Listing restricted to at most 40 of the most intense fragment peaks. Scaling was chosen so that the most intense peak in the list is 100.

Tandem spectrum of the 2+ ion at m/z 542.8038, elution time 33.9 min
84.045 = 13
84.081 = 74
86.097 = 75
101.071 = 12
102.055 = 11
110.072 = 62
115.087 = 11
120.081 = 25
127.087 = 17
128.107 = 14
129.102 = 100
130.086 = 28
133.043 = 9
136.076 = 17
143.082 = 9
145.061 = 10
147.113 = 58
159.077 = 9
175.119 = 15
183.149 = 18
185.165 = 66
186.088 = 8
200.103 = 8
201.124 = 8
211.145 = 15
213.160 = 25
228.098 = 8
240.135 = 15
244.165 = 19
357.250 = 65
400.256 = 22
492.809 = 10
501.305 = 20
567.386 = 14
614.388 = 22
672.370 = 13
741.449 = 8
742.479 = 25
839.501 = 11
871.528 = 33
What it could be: {"SGTSGQPIPLK": 0.99}
Mods: none; Formula: C47H81N13O16; Monoisotopic mass: 1083.5924 Da; Cleavages seen: 5 of 10; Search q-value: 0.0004; Protein's organism: Dreissena polymorpha; Observed mass: 1083.593 Da
Labelled peaks: 147.113 -> y1, 357.250 -> y3, 567.386 -> y5, 839.501 -> y8, 145.061 -> b2, 129.102 -> y1-H2O, 130.086 -> y1-NH3, 228.098 -> b3-H2O, 84.045 -> imm(Q-NH3), 84.081 -> imm(K-NH3), 86.097 -> imm(L/I), 101.071 -> imm(Q)

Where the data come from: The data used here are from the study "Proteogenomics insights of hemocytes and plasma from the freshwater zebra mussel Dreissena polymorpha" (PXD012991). Derived from Dreissena polymorpha. The protease used was trypsin. The instrument used was Q Exactive.